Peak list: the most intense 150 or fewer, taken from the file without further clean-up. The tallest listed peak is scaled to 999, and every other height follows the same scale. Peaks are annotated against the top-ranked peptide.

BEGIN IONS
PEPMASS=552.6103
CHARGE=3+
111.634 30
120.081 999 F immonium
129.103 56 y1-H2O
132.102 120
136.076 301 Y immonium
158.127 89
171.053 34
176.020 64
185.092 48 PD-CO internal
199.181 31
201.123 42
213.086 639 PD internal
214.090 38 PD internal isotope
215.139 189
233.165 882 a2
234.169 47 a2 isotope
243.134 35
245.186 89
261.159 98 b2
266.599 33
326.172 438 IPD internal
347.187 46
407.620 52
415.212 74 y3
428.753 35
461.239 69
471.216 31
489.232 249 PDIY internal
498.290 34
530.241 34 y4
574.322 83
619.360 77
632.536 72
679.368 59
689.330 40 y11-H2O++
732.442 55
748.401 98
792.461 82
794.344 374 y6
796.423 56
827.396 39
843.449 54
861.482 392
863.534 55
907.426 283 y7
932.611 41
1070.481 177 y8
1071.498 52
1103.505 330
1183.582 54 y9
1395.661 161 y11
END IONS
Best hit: FIPDIYIYTDHMK
Probability: 0.99
Bonds covered: 7 of 12; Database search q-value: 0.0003; Protein: RNA 3'-terminal phosphate cyclase-like protein (RCL1, Q9Y2P8); Observed mass: 1654.809 Da; Order not shown by the fragments: F1-I2, P3-D4, Y8-T9, H11-K13

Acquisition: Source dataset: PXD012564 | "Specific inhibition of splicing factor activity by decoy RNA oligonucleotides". The sample comes from Homo sapiens. Experimental condition: strain: HEK293; material: nuclear extract; extract: biotinylated RNA oligonucleotide pull-down. The protease here was trypsin. Data were collected on Q Exactive. The software merged each recognised isotope cluster into one peak at charge 1.